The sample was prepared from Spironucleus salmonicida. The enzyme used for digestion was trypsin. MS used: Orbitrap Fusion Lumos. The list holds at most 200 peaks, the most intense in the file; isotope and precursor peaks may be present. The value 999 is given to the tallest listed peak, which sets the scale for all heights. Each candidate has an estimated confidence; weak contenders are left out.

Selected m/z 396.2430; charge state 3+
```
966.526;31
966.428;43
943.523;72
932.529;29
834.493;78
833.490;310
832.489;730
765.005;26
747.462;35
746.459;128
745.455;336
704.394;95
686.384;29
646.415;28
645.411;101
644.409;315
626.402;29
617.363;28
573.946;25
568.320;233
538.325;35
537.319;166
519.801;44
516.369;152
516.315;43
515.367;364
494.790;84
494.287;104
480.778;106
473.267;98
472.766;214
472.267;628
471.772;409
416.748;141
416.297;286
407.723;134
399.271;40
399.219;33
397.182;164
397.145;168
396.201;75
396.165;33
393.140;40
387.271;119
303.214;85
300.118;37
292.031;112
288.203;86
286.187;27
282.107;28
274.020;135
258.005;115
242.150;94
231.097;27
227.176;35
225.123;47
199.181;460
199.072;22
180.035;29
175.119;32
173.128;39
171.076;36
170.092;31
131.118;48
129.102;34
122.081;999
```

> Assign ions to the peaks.
303.214	y2 +RK
416.297	y3 +L
515.367	y4 +V
644.409	y5 +E
745.455	y6 +T
832.489	y7 +S
416.748	y7^2
480.778	y8^2 +Q
537.319	y9^2 +L
227.176	b2 +LL
129.102	y1-H2O
286.187	y2-NH3
399.271	y3-NH3
626.402	y5-H2O
943.523	y8-NH3
471.772	y8-H2O^2
472.267	y8-NH3^2
199.181	a2
231.097	internal TE
242.150	internal LQ
472.766	y8-NH3^2+i
473.267	y8-NH3^2+2i
516.369	y4+i
645.411	y5+i
646.415	y5+2i
746.459	y6+i
747.462	y6+2i
833.490	y7+i
834.493	y7+2i

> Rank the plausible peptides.
LLQSTEVLRK
Conf.: high
Other candidates: nothing close

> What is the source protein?
Uncharacterized protein (SS50377_13009, V6LQT9), residues 399 to 408.

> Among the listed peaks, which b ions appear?
b2.

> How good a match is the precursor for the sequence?
The m/z should be 396.2433 in theory, so the error is -0.8 ppm.

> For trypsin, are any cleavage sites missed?
1, after R9.